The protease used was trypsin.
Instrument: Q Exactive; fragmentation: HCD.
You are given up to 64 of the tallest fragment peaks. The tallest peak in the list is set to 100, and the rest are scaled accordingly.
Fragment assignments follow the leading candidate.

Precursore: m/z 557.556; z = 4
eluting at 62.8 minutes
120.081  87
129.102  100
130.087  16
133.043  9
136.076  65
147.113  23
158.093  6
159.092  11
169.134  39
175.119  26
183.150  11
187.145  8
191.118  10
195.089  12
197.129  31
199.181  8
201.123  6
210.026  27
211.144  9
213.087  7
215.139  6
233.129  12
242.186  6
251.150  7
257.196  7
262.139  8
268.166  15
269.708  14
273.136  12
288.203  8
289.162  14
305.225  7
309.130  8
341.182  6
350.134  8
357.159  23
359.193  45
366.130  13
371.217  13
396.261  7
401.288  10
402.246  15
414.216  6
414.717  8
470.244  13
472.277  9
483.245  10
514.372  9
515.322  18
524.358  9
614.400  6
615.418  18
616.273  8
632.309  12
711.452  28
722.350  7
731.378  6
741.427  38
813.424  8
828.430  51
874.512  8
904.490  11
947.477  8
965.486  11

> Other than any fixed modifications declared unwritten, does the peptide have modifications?
Yes. On the peptide: carbamidomethylation on C15.

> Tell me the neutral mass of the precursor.
The m/z less the proton mass (1.00728), all multiplied by 4, is 2226.195 Da.

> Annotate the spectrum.
147.113 [y1 +K] | 262.139 [y2 +D] | 359.193 [y3 +P] | 472.277 [y4 +L] | 632.309 [y5 +C[+57.0215]] | 731.378 [y6 +V] | 828.430 [y7 +P] | 414.717 [y7^2+] | 965.486 [y8 +H] | 483.245 [y8^2+] | 722.350 [y12^2+] | 242.186 [b2 +LK] | 129.102 [y1-H2O] | 130.087 [y1-NH3] | 341.182 [y3-H2O] | 947.477 [y8-H2O] | 268.166 [int PVA] | 350.134 [int FSD] | 357.159 [int PVC[+57.0215]] | 366.130 [int SDY] | 396.261 [int KPVA] | 414.216 [int YIH] | 470.244 [int PVC[+57.0215]L] | 120.081 [imm. F] | 133.043 [imm. C(cam)] | 136.076 [imm. Y]

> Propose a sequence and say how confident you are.
LKKPVAFSDYIHPVC[+57.0215]LPDK (0.99)

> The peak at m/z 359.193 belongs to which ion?
The peak at m/z 359.193 comes from y3, that is, the last 3 residues (PDK), charge 1+.

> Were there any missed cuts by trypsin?
The sequence shows 1: after K2.